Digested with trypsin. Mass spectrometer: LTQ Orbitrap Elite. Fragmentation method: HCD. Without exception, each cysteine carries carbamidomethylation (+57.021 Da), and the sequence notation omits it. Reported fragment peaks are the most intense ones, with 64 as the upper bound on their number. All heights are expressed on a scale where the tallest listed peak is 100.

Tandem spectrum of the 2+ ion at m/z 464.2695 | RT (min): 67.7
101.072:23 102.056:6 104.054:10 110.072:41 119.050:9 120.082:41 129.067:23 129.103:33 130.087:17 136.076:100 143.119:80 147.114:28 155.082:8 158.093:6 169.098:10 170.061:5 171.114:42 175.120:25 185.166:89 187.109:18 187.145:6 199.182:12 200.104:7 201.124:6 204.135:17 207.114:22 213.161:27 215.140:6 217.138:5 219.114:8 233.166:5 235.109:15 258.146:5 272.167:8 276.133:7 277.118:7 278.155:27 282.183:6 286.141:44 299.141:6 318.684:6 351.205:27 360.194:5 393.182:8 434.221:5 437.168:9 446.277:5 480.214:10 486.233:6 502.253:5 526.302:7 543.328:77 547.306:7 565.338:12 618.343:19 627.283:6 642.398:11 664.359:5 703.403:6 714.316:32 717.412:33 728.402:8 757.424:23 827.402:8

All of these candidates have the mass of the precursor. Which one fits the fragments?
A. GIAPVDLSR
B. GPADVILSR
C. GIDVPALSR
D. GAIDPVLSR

(C)
b and y ions that find a matching peak: 3 for A, 2 for B, 8 for C and 2 for D.

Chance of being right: 0.99
Peaks accounted for:
  143.119 a2
  158.093 y1-NH3
  171.114 b2
  175.120 y1
  258.146 a3
  272.167 y5++
  282.183 int(PAL)
  286.141 b3
  446.277 y4
  526.302 y5-NH3
  543.328 y5
  642.398 y6
  757.424 y7
Looks chimeric with: VLSFSDMK/2 at m/z 463.74, with y1 147.114, b2 213.161, y2 278.155, y3 393.182, y4 480.214, y5 627.283, y6 714.316, y7 827.402